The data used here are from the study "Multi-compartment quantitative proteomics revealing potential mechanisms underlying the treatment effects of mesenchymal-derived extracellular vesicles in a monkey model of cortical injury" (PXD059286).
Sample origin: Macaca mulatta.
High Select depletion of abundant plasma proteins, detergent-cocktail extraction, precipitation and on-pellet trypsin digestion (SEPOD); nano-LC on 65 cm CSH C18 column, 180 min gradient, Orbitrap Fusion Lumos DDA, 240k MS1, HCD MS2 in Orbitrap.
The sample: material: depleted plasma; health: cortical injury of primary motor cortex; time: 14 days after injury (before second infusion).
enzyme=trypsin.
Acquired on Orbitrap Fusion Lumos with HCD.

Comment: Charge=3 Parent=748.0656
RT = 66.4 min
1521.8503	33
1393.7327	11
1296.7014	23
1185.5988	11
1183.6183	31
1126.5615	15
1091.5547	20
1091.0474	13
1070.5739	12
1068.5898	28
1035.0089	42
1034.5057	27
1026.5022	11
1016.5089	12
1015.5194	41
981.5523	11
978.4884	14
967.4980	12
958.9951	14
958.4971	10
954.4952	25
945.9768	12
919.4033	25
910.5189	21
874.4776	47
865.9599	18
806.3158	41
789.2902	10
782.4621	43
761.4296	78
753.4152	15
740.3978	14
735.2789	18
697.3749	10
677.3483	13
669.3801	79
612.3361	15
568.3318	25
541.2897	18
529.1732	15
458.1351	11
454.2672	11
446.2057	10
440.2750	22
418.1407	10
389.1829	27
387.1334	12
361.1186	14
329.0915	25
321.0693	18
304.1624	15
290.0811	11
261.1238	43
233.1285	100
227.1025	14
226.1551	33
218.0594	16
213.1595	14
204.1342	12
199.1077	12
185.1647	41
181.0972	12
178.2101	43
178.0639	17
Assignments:
204.13 y2+ +GK
978.49 y9+
1393.73 y13+
697.37 y13++
865.96 y16++ +SHI
958.50 y18++ +GQ
1015.52 y19++ +N
677.35 y19+++
213.16 b2+ +LV
185.16 a2+
959.00 y18++ M+1
Likeliest peptide: LVNGQSHISLSKAEFQDALGK
Reliability: strong
Not ruled out: none in contention
Molecular formula: C98H160N28O32 | Precursor error: -0.2 ppm | Share of listed intensity explained: 13%